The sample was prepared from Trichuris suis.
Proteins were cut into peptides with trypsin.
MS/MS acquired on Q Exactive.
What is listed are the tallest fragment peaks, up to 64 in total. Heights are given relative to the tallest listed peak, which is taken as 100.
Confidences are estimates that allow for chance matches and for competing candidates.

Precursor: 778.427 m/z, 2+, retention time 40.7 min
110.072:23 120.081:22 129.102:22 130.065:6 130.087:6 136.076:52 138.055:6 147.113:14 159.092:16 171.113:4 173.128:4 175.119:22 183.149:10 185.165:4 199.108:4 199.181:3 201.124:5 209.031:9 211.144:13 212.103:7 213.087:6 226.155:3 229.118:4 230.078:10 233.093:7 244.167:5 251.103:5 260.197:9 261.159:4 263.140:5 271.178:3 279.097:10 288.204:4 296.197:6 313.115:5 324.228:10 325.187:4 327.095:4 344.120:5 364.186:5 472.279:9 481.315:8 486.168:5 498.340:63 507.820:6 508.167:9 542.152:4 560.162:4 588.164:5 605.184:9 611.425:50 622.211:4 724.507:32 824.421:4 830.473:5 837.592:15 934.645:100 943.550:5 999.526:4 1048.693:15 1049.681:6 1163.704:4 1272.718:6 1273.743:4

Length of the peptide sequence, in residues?
Length: 13 residues.

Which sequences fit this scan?
YDNDNPLIIPLLR
Estimated probability: 0.99
Alternatives: none

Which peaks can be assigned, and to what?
{"934.645": "y8", "498.340": "y4", "136.076": "imm(Y)", "611.425": "y5", "724.507": "y6", "175.119": "y1", "1048.693": "y9", "837.592": "y7", "211.144": "int(PL)", "230.078": "int(DN)", "324.228": "int(PLI)", "279.097": "b2", "183.149": "int(PL-CO)", "605.184": "b5-NH3", "508.167": "b4", "481.315": "y4-NH3", "212.103": "int(NP)", "251.103": "a2", "344.120": "int(NDN)", "1163.704": "y10", "325.187": "int(NPL)", "622.211": "b5", "288.204": "y2", "271.178": "y2-NH3"}

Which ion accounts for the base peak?
The identity of the m/z 934.645 peak is y8: the last 8 residues (PLIIPLLR), charge 1+.

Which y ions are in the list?
y1, y2, y4, y5, y6, y7, y8, y9 and y10.

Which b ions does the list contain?
b2, b4 and b5.